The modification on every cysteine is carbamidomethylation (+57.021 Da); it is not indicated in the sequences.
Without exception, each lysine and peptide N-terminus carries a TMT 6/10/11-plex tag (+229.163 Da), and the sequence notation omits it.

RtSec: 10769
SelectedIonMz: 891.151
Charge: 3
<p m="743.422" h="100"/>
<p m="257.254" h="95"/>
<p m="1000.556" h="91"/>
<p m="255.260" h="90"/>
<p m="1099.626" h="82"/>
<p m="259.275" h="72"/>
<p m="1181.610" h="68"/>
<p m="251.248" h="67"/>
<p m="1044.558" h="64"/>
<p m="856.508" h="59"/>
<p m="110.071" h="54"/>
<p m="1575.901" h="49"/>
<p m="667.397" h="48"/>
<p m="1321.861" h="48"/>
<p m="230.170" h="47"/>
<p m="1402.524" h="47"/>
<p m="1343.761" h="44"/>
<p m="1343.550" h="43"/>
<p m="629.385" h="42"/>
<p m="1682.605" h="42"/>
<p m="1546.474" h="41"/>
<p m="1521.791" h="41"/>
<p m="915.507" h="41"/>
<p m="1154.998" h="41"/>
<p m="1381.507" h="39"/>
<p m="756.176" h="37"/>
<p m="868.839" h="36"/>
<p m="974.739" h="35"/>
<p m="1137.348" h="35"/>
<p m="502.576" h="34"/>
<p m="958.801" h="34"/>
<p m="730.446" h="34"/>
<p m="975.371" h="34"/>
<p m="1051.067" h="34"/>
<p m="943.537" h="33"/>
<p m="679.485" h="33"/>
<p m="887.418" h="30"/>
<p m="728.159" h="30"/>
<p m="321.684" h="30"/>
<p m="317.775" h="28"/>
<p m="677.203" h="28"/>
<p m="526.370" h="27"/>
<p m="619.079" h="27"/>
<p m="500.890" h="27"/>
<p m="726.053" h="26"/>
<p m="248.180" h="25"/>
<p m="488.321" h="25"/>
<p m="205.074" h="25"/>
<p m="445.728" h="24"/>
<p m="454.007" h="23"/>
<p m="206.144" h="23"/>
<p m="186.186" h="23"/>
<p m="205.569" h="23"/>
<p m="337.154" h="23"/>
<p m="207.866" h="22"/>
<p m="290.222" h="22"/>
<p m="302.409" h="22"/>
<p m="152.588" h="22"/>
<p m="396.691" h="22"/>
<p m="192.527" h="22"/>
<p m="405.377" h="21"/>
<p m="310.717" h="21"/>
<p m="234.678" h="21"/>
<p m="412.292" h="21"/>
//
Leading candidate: SLAQNISGVIMFHETFYQK
ID confidence: 99%
Also possible: none close
Calculated monoisotopic mass: 2670.4245 Da; Cleavages seen: 11 of 18; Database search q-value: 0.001
Peak identities: {"y3": 667.397, "y5": 915.507, "y6": 1044.558, "y7": 1181.610, "b4": 629.385, "b5": 743.422, "b6": 856.508, "b7": 943.537, "b8": 1000.556, "b9": 1099.626, "b11": 1343.761, "Imm-H": 110.071, "whole tag": 230.170}

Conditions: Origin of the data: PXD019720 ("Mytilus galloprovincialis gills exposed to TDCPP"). Sample: Mytilus galloprovincialis. The sample: run type: fraction series; material: gills; mixed conditions: control, solvent control (acetone) and TDCPP 10 µg/L at 7 and 28 days; extract: high pH reversed-phase peptide fraction; fraction: fraction 8. The proteins were cleaved with trypsin. The instrument used was LTQ Orbitrap Elite.